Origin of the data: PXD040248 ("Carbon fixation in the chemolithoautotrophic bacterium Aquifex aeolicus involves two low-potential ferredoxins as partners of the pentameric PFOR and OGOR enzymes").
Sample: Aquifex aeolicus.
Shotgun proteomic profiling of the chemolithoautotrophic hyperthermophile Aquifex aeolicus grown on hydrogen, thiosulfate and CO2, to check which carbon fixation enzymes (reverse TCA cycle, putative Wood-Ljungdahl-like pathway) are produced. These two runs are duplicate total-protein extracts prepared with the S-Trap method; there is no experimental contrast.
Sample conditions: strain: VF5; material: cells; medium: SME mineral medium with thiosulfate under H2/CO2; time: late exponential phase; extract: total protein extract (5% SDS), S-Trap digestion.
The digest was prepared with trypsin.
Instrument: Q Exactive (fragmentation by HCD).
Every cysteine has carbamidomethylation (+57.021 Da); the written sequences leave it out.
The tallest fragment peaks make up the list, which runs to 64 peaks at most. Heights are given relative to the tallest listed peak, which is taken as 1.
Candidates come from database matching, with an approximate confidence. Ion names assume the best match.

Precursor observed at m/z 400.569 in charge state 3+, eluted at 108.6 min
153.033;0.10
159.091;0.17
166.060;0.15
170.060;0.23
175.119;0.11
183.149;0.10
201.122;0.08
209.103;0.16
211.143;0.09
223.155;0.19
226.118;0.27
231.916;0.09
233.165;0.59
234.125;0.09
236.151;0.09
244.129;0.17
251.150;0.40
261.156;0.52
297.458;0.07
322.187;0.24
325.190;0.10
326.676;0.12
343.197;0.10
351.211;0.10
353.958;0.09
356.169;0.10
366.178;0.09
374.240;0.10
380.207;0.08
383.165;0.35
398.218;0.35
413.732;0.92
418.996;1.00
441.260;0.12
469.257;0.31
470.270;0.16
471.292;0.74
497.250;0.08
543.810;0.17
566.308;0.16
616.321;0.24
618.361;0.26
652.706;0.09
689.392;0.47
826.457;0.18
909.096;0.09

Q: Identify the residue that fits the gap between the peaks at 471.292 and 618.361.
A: The interval measures 147.069 and matches phenylalanine (F), residue mass 147.068.

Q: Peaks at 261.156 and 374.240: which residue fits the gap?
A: A residue mass of 113.084, that of leucine or isoleucine (L/I), matches the observed gap of 113.084.

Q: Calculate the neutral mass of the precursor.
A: Using (m/z − 1.00728) × 3, the mass is 1198.685 Da.

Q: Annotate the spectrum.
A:
471.292,y4
236.151,y4^2
618.361,y5 +F
689.392,y6 +A
543.810,y9^2 +FLH
261.156,b2 +LF
374.240,b3 +L
826.457,b7
413.732,b7^2
470.270,b8^2 +L
244.129,y2-17
233.165,a2
183.149,internal-PL-28
209.103,internal-HA
211.143,internal-PL
223.155,internal-LH-28
251.150,internal-LH
322.187,internal-LHA
356.169,internal-HAF
398.218,internal-FLH
469.257,internal-FLHA

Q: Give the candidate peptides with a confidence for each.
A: LFLHAFPLNK (0.99)